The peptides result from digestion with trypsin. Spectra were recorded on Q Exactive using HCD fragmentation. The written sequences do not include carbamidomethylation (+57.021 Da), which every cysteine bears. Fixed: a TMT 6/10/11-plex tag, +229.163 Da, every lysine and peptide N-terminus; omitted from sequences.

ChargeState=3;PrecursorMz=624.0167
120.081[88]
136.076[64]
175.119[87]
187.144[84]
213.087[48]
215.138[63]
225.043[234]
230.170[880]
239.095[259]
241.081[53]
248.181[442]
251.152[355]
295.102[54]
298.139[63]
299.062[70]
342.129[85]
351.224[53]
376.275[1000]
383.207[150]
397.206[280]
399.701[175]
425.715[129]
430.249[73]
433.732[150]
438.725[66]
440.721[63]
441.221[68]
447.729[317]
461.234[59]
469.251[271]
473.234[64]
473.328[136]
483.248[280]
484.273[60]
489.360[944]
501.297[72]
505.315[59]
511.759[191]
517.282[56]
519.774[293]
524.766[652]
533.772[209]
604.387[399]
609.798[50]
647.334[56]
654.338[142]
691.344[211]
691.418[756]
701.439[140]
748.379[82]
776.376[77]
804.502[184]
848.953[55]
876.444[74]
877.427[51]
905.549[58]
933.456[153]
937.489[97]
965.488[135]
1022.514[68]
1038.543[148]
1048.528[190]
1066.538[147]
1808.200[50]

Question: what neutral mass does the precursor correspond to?
With 1.00728 as the proton mass, (m/z − 1.00728) × 3 = 1869.028 Da.

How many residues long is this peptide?
12 residues long.

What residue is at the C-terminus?
Lysine (K).

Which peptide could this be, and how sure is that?
RDYETATLSDIK
Conf.: 0.99
Also possible: none close

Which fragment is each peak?
376.275 [y1+], 489.360 [y2+], 604.387 [y3+], 691.418 [y4+], 804.502 [y5+], 905.549 [y6+], 501.297 [b2+], 251.152 [b2++], 397.206 [b4++], 447.729 [b5++], 965.488 [b6+], 483.248 [b6++], 1066.538 [b7+], 533.772 [b7++], 691.344 [b10++], 484.273 [b2-NH3+], 647.334 [b3-NH3+], 776.376 [b4-NH3+], 876.444 [b5-H2O+], 877.427 [b5-NH3+], 438.725 [b5-H2O++], 1048.528 [b7-H2O+], 524.766 [b7-H2O++], 937.489 [a6+], 1038.543 [a7+], 187.144 [internal TL-CO], 215.138 [internal TL], 136.076 [immonium Y], 230.170 [cleaved tag]

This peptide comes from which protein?
Alpha-actinin-4 (ACTN4, O43707), residues 439 to 450.

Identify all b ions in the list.
b2, b4, b5, b6, b7 and b10.

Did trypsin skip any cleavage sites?
Missed cleavages: 1; C-terminal to R1.